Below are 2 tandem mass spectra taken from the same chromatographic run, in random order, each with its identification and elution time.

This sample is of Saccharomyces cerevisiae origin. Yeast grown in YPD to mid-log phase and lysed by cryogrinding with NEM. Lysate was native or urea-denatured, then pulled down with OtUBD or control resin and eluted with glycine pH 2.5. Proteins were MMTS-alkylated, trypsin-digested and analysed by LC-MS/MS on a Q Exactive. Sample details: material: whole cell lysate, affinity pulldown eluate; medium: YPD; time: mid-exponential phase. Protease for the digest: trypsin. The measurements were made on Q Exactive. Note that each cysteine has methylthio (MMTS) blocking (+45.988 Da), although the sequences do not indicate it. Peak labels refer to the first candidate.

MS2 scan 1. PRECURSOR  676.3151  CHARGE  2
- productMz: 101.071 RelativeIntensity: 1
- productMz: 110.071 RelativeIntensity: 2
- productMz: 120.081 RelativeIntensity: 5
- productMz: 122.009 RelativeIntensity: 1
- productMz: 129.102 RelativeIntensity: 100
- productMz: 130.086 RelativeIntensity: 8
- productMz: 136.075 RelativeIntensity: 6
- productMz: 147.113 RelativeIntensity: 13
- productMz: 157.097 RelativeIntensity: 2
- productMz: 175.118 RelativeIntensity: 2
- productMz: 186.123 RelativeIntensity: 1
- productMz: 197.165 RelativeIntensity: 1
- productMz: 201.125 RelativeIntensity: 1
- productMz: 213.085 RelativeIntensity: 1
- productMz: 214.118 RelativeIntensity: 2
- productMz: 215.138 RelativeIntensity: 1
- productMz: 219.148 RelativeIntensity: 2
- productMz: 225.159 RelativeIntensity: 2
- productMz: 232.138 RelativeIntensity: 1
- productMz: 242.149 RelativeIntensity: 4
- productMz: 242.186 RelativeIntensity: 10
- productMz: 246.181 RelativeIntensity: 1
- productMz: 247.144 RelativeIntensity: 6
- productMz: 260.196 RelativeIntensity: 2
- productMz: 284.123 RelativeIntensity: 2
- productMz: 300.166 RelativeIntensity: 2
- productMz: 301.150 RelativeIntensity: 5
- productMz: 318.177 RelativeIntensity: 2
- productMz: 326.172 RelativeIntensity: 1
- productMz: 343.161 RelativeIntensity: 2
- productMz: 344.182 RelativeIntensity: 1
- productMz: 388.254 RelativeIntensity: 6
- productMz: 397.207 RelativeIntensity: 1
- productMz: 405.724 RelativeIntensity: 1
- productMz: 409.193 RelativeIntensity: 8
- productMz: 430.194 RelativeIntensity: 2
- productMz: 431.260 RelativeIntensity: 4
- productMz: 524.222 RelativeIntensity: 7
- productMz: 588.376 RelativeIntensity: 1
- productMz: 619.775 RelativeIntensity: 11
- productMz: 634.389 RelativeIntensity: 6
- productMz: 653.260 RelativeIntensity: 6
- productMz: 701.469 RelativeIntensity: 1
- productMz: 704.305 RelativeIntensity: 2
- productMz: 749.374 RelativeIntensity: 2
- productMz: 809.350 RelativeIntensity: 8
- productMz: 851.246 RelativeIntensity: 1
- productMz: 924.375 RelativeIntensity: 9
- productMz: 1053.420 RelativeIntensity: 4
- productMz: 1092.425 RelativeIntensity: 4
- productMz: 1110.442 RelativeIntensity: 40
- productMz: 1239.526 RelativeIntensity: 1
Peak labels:
y(1) +K	147.113
y(2) +L	260.196
y(3) +C	409.193
y(4) +D	524.222
y(5) +E	653.260
y(7) +GV	809.350
y(8) +N[+0.9840]	924.375
y(9) +E	1053.420
y(10) +G	1110.442
y(11)^2 +K	619.775
b(2) +LK	242.186
b(10)	1092.425
y(1)-18	129.102
y(1)-17	130.086
b(2)-17	225.159
internal GV	157.097
internal KG	186.123
internal KGEN[+0.9840]	430.194
Top candidate: LKGEN[+0.9840]GVEDCLK, probability 99%
RT: 84.6 min

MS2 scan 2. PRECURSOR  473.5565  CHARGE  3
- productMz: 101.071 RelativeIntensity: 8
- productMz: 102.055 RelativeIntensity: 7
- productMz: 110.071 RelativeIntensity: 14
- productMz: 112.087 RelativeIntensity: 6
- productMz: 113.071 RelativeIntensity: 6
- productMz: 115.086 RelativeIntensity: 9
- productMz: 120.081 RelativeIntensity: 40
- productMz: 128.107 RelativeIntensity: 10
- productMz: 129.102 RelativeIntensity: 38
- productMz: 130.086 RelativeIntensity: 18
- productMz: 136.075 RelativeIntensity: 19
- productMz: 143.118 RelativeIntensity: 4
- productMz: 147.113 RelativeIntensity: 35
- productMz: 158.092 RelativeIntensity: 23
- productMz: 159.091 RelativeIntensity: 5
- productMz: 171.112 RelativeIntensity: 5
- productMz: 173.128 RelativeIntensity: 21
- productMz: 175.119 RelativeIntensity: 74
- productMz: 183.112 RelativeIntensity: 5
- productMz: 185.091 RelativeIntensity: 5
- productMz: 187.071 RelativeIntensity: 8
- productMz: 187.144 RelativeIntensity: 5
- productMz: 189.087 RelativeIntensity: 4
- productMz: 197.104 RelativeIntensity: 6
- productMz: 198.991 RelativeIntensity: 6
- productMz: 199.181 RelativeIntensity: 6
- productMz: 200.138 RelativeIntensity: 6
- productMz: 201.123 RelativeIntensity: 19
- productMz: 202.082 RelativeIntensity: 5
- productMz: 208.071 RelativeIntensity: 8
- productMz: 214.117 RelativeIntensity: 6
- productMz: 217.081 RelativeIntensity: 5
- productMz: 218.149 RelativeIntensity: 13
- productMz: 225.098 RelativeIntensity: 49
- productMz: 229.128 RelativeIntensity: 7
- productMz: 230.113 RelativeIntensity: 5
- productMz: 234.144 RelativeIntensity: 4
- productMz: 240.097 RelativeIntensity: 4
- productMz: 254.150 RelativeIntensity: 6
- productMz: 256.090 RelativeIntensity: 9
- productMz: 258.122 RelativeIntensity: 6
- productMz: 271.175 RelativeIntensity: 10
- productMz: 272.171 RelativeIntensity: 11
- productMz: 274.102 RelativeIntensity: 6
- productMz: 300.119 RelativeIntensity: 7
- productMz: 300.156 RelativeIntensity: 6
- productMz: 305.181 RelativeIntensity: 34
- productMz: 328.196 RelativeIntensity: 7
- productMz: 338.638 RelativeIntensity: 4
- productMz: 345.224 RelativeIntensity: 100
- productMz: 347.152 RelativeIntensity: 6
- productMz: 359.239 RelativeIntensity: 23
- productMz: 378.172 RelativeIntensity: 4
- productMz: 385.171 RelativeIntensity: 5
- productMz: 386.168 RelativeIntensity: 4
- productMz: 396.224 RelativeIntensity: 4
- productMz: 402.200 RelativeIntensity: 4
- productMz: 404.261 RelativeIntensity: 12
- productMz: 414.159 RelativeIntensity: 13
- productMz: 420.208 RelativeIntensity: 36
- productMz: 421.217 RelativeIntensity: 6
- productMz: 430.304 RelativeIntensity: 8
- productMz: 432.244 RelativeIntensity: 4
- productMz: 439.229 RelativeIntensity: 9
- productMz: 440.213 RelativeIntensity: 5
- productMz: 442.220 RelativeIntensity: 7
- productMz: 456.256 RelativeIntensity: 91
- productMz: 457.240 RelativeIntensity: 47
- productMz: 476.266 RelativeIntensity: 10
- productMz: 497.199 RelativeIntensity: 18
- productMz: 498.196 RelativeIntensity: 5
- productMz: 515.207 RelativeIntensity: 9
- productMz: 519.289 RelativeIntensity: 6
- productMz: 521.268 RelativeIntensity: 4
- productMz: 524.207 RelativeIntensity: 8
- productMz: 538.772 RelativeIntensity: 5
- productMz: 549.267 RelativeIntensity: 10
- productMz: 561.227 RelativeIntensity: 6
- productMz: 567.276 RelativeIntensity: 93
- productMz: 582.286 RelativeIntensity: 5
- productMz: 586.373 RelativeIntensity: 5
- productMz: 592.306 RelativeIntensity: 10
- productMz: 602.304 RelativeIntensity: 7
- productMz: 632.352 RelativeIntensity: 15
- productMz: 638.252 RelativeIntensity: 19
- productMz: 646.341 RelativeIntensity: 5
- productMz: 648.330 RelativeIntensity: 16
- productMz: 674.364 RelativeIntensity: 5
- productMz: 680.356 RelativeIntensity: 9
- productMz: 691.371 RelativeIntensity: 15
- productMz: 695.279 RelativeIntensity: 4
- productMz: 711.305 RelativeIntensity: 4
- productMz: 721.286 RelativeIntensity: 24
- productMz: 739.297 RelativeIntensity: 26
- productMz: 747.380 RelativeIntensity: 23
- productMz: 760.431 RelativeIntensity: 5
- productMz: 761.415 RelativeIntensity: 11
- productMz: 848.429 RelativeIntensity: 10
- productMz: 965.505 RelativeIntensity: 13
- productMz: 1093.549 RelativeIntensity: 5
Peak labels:
y(1) +K	147.113
y(2) +A	218.149
y(3) +S	305.181
y(4) +N[+0.9840]	420.208
y(5) +F	567.276
y(6) +I	680.356
b(2) +SH	225.098
b(5) +PSD	524.207
b(6) +N	638.252
b(7) +T	739.297
y(1)-18	129.102
y(1)-17	130.086
y(2)-18	200.138
y(2)-17	201.123
y(4)-18	402.200
b(7)-18	721.286
a(2)	197.104
a(7)	711.305
internal N[+0.9840]SA-18	256.090
internal N[+0.9840]SA	274.102
internal PSD	300.119
internal PSDN	414.159
internal PSDNT	515.207
imm H	110.071
imm F	120.081
Top candidate: SHPSDNTIFN[+0.9840]SAK, probability 99%
RT: 52.2 min